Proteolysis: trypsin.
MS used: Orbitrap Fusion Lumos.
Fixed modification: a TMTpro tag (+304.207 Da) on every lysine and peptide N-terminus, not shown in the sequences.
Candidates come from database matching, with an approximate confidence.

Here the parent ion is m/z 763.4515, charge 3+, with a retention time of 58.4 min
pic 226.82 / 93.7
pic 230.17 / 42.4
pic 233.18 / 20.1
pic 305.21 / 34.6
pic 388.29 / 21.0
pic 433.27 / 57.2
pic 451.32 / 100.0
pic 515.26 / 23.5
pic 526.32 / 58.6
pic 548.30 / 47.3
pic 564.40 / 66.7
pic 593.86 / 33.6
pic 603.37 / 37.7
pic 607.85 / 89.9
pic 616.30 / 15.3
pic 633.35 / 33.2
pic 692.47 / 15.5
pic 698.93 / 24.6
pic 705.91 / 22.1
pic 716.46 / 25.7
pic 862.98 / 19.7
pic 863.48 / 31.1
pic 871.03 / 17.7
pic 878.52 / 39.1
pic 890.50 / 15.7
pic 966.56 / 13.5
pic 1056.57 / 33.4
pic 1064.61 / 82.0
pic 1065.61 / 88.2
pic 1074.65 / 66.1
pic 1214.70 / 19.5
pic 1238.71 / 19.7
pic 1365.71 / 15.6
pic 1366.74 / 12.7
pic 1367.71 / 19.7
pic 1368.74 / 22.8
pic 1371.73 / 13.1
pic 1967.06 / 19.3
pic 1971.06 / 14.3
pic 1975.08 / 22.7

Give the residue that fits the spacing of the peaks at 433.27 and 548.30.
The two peaks differ by 115.03; this matches aspartate (D), residue mass 115.03.

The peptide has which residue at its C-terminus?
Lysine, symbol K.

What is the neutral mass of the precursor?
2287.333 Da = 3 × (m/z − 1.00728).

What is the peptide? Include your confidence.
1. QDAKYPVDAQLK (confident, 99%)

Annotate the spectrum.
305.21 tag ion | 433.27 b1 | 451.32 y1 | 526.32 b4++ | 548.30 b2 | 564.40 y2 | 607.85 b5++ | 705.91 b7++ | 862.98 b10++ | 863.48 b10++ isotope | 871.03 y10++ | 878.52 y5 | 1074.65 y7 | 1214.70 b5

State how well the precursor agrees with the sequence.
The expected m/z is 763.4525, making the error -1.4 ppm.

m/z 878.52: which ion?
The m/z 878.52 peak is y5, meaning the last 5 residues (DAQLK), charge 1+.